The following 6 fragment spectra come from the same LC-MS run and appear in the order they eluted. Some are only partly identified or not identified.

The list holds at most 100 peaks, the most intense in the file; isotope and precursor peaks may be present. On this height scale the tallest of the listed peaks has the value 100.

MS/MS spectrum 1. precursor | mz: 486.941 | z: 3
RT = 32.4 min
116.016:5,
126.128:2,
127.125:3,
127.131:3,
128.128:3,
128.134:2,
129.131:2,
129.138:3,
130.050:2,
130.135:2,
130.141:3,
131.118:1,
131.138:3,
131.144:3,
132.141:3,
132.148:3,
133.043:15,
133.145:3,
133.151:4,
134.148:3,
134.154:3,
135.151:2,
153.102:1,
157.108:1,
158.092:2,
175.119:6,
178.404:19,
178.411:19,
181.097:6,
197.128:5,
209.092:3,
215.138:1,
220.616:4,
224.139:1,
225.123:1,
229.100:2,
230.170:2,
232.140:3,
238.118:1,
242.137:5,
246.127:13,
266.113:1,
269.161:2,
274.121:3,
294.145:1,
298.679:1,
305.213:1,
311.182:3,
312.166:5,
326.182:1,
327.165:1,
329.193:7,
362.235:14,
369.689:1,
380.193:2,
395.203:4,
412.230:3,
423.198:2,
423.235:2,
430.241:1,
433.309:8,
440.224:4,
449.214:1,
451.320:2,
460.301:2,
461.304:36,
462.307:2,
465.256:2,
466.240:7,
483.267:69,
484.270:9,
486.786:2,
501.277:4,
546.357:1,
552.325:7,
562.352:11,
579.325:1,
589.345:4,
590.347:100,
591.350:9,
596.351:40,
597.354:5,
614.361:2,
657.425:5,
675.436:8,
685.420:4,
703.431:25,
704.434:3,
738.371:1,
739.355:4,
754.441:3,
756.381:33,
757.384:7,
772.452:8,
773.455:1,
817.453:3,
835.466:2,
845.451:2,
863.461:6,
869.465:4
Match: no confident match

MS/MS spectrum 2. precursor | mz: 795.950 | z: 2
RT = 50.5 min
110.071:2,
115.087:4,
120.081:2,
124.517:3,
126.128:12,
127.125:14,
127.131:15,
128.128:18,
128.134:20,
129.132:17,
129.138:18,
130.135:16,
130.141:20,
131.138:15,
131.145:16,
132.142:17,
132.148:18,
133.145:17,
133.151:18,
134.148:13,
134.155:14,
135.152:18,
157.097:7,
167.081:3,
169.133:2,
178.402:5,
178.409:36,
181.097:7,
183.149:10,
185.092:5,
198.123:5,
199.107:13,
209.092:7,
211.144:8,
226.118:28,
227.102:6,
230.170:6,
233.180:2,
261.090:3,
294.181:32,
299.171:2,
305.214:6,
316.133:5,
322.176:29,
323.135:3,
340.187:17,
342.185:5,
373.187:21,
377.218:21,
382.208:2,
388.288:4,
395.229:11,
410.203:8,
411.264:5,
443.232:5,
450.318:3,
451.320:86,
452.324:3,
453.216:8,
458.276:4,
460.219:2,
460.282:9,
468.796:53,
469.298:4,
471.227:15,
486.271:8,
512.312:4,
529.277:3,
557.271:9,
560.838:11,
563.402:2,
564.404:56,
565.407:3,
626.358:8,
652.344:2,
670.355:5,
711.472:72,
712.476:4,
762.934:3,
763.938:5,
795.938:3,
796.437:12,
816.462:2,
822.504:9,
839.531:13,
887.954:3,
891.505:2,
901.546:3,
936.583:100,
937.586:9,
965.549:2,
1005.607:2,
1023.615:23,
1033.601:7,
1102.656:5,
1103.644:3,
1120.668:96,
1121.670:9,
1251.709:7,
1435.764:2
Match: EPLMPSPQFIK[TMTpro] (very high)
Mods: a TMTpro tag on K11; Monoisotopic mass: 1589.8812 Da
Peaks accounted for:
* 120.081 = imm(F)
* 126.128 = tag reporter
* 127.125 = tag reporter
* 127.131 = tag reporter
* 128.128 = tag reporter
* 128.134 = tag reporter
* 129.132 = tag reporter
* 129.138 = tag reporter
* 130.135 = tag reporter
* 130.141 = tag reporter
* 131.138 = tag reporter
* 131.145 = tag reporter
* 132.142 = tag reporter
* 132.148 = tag reporter
* 133.145 = tag reporter
* 133.151 = tag reporter
* 134.148 = tag reporter
* 134.155 = tag reporter
* 135.152 = tag reporter
* 157.097 = internal PS-CO
* 167.081 = internal PS-H2O
* 183.149 = internal PL-CO
* 185.092 = internal PS
* 198.123 = internal PQ-CO
* 199.107 = a2
* 209.092 = b2-H2O
* 211.144 = internal PL
* 226.118 = internal PQ
* 227.102 = b2
* 305.214 = whole tag
* 316.133 = internal MPS
* 322.176 = b3-H2O
* 340.187 = b3
* 342.185 = internal PLM
* 373.187 = internal PQF
* 410.203 = internal PSPQ
* 443.232 = a4
* 451.320 = y1
* 452.324 = y1 isotope
* 453.216 = b4-H2O
* 460.219 = internal SPQF
* 460.282 = y5-NH3++
* 468.796 = y5++
* 469.298 = y5++ isotope
* 471.227 = b4
* 486.271 = internal PQFI
* 512.312 = y6++
* 557.271 = internal PSPQF
* 560.838 = y7++
* 564.404 = y2
* 565.407 = y2 isotope
* 626.358 = y8++
* 670.355 = internal PSPQFI
* 711.472 = y3
* 712.476 = y3 isotope
* 822.504 = y4-NH3
* 839.531 = y4
* 936.583 = y5
* 937.586 = y5 isotope
* 1005.607 = y6-H2O
* 1023.615 = y6
* 1102.656 = y7-H2O
* 1103.644 = y7-NH3
* 1120.668 = y7
* 1121.670 = y7 isotope
* 1251.709 = y8

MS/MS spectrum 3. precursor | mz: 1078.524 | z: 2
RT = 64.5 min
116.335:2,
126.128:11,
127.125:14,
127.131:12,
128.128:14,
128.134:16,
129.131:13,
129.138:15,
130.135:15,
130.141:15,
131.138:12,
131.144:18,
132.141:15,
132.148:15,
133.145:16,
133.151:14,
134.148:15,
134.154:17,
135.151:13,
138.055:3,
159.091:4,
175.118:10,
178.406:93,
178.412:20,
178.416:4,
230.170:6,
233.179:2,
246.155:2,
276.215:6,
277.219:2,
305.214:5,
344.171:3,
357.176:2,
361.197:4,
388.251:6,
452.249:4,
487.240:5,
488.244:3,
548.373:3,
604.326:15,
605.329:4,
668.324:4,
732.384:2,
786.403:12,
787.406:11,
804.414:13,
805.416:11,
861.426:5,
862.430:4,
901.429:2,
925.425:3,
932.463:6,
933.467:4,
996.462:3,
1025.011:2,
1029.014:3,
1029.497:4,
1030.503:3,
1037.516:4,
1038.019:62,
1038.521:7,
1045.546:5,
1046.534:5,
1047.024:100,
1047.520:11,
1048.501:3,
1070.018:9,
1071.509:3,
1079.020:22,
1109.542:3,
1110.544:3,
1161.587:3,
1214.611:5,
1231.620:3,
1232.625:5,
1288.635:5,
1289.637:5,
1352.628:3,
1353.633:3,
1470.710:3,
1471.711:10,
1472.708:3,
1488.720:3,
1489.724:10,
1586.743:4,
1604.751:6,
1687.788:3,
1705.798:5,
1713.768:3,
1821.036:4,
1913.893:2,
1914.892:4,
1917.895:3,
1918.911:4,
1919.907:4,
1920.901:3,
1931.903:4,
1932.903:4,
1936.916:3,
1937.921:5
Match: unidentified

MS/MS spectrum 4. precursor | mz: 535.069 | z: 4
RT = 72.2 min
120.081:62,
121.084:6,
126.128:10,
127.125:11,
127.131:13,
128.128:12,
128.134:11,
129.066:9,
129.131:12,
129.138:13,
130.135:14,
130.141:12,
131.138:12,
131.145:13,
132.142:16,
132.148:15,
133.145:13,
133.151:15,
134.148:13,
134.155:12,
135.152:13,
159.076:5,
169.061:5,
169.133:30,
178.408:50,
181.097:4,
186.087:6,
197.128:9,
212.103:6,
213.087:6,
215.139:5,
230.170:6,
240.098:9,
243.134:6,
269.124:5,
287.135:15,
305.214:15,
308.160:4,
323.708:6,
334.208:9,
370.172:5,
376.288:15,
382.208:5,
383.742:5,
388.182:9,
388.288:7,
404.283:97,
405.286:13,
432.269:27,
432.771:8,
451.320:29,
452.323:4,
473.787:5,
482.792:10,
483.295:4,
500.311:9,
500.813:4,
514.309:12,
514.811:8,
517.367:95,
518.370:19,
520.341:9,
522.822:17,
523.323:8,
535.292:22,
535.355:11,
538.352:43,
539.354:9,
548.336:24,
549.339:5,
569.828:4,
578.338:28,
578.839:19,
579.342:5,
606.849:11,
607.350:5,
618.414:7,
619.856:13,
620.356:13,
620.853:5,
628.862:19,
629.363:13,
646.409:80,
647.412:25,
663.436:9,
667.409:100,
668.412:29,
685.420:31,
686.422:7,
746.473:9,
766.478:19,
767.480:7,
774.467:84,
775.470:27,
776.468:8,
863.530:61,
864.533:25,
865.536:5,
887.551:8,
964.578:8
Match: [TMTpro]-VLEQLT[Dehydrated]GQTPVFSK[TMTpro] (low)
Peaks accounted for:
* 120.081 = imm(F)
* 121.084 = imm(F) isotope
* 126.128 = tag reporter
* 127.125 = tag reporter
* 127.131 = tag reporter
* 128.128 = tag reporter
* 128.134 = tag reporter
* 129.131 = tag reporter
* 129.138 = tag reporter
* 130.135 = tag reporter
* 130.141 = tag reporter
* 131.138 = tag reporter
* 131.145 = tag reporter
* 132.142 = tag reporter
* 132.148 = tag reporter
* 133.145 = tag reporter
* 133.151 = tag reporter
* 134.148 = tag reporter
* 134.155 = tag reporter
* 135.152 = tag reporter
* 169.133 = internal LT[Dehydrated]-CO
* 186.087 = internal GQ
* 197.128 = internal LT[Dehydrated]
* 215.139 = internal LE-CO
* 243.134 = internal LE
* 269.124 = internal T[Dehydrated]GQ
* 287.135 = internal GQT
* 305.214 = whole tag
* 334.208 = y3-H2O++
* 370.172 = internal T[Dehydrated]GQT
* 376.288 = a1
* 382.208 = internal QLT[Dehydrated]G
* 383.742 = y4-H2O++
* 404.283 = b1
* 405.286 = b1 isotope
* 432.269 = y5-H2O++
* 432.771 = y5-H2O++ isotope
* 451.320 = y1
* 452.323 = y1 isotope
* 482.792 = y6-H2O++
* 483.295 = y6-H2O++ isotope
* 517.367 = b2
* 518.370 = b2 isotope
* 520.341 = y2-H2O
* 538.352 = y2
* 539.354 = y2 isotope
* 618.414 = a3
* 646.409 = b3
* 647.412 = b3 isotope
* 667.409 = y3-H2O
* 668.412 = y3-H2O isotope
* 685.420 = y3
* 686.422 = y3 isotope
* 746.473 = a4
* 766.478 = y4-H2O
* 767.480 = y4-H2O isotope
* 774.467 = b4
* 775.470 = b4 isotope
* 776.468 = b4 2nd isotope
* 863.530 = y5-H2O
* 864.533 = y5-H2O isotope
* 865.536 = y5-H2O 2nd isotope
* 887.551 = b5
* 964.578 = y6-H2O

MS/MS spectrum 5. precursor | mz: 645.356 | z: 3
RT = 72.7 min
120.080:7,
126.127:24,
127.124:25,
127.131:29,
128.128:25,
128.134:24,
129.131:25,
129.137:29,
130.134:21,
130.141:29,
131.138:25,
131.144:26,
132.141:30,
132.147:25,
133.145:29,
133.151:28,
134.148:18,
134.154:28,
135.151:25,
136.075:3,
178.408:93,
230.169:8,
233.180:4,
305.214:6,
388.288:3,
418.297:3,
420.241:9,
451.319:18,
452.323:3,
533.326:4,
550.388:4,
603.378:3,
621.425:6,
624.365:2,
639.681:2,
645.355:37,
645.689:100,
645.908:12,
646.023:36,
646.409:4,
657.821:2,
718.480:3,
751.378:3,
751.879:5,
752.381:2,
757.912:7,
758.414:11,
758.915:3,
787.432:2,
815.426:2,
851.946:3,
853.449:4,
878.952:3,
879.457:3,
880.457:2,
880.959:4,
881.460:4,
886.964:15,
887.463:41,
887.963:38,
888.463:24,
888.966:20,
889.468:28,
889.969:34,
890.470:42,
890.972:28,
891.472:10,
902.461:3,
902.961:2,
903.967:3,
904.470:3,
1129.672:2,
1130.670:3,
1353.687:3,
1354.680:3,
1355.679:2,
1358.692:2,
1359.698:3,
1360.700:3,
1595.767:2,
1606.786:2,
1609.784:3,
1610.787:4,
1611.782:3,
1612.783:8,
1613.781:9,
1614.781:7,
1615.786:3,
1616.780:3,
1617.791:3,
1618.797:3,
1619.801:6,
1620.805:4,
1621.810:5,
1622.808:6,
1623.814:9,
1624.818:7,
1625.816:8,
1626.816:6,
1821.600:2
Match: [TMTpro]-DLLQQMEEGLK[TMTpro] plus a sodium ion in place of a proton (+21.982 Da), site not determined (low)
Peaks accounted for:
* 126.127 = tag reporter
* 127.124 = tag reporter
* 127.131 = tag reporter
* 128.128 = tag reporter
* 128.134 = tag reporter
* 129.131 = tag reporter
* 129.137 = tag reporter
* 130.134 = tag reporter
* 130.141 = tag reporter
* 131.138 = tag reporter
* 131.144 = tag reporter
* 132.141 = tag reporter
* 132.147 = tag reporter
* 133.145 = tag reporter
* 133.151 = tag reporter
* 134.148 = tag reporter
* 134.154 = tag reporter
* 135.151 = tag reporter
* 305.214 = whole tag
* 420.241 = b1
* 451.319 = y1
* 452.323 = y1 isotope
* 533.326 = b2
* 621.425 = y3
* 639.681 = prec-NH3+++
* 645.355 = prec+++
* 757.912 = y10++
* 758.414 = y10++ isotope
* 758.915 = y10++ 2nd isotope

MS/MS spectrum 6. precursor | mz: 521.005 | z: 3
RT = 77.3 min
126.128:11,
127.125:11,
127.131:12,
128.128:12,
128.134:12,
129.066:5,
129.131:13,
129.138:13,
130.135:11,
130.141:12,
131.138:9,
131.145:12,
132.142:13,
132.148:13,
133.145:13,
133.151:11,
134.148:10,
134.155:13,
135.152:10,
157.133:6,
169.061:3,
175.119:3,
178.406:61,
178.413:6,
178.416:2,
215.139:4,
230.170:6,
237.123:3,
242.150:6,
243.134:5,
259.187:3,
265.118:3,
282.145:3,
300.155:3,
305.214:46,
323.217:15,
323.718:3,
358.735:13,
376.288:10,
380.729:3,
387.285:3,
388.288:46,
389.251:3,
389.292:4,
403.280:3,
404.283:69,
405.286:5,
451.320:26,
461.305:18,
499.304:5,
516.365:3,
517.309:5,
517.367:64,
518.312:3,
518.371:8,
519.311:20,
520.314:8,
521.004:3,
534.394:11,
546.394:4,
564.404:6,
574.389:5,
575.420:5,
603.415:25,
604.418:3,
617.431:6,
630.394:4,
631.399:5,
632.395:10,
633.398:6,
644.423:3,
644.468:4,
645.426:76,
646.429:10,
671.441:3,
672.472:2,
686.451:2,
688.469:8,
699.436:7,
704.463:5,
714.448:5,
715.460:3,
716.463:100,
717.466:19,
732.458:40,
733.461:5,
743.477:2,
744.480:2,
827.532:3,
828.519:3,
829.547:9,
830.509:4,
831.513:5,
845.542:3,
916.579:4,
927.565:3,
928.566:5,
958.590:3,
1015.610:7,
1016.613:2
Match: not identified

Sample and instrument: Organism(s): Homo sapiens. Digestion: trypsin. Note that the data were acquired on Orbitrap Fusion Lumos with HCD fragmentation.